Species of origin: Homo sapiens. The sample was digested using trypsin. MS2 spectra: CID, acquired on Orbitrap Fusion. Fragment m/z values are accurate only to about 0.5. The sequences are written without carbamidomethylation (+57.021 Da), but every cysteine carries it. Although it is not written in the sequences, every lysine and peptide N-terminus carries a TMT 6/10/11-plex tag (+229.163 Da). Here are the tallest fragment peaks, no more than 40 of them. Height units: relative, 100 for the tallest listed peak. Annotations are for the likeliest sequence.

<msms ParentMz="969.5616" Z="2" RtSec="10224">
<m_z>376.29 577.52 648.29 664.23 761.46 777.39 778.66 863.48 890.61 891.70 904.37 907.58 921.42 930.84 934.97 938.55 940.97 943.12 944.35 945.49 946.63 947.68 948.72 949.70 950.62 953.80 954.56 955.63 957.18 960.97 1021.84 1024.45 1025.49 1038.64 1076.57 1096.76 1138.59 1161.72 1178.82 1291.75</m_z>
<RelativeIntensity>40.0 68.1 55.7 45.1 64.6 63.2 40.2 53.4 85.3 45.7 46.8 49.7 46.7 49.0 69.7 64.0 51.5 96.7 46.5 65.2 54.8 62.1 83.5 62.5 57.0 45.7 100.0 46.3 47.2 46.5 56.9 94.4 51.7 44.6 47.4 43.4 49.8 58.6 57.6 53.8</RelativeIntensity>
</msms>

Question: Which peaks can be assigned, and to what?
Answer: 890.61 is y(6), 577.52 is y(3) or b(3), 761.46 is b(5), 777.39 is y(5), 1161.72 is b(8), 648.29 is b(4), 1076.57 is y(7), 960.97 is precursor-H2O^2, 891.70 is y(6) M+1, 664.23 is y(4), 376.29 is y(1)

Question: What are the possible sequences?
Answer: FEAALTWILSSNK (0.99)

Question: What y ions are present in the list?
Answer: y1, y4, y5, y6 and y7.

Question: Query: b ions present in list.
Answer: b4, b5 and b8.